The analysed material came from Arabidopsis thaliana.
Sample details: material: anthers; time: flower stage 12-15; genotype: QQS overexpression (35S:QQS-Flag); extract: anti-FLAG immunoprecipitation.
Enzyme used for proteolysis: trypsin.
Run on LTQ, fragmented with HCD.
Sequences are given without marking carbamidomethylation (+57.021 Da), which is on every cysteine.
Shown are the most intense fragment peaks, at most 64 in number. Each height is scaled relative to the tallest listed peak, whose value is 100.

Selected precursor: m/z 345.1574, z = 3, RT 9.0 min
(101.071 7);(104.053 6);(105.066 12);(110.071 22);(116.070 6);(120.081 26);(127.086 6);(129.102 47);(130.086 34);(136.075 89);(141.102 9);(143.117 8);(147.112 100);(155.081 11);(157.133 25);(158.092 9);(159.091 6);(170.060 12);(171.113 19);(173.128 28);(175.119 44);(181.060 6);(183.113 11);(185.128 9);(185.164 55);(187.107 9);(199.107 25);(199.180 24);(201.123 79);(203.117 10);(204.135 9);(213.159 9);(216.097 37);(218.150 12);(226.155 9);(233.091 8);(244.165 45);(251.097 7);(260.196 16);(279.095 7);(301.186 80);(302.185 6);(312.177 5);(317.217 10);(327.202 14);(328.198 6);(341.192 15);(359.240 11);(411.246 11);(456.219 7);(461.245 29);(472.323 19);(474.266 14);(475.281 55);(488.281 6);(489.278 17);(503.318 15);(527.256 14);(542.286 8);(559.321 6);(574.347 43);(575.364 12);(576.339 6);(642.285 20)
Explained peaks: y(1) (147.112), y(2) (204.135), y(3) (341.192), y(4) (456.219), y(5) (527.256), y(6) (642.285), y(1)-H2O (129.102), y(1)-NH3 (130.086), y(2)-NH3 (187.107), a(2) (201.123), Imm-H (110.071), Imm-Y (136.075)
Call: DLYDADHGK
Chance of being right: 99%
Mods: none
Calculated mass: 1032.4512 Da
Intensity explained: 33%
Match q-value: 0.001
Stretches of unproven order: D1-Y3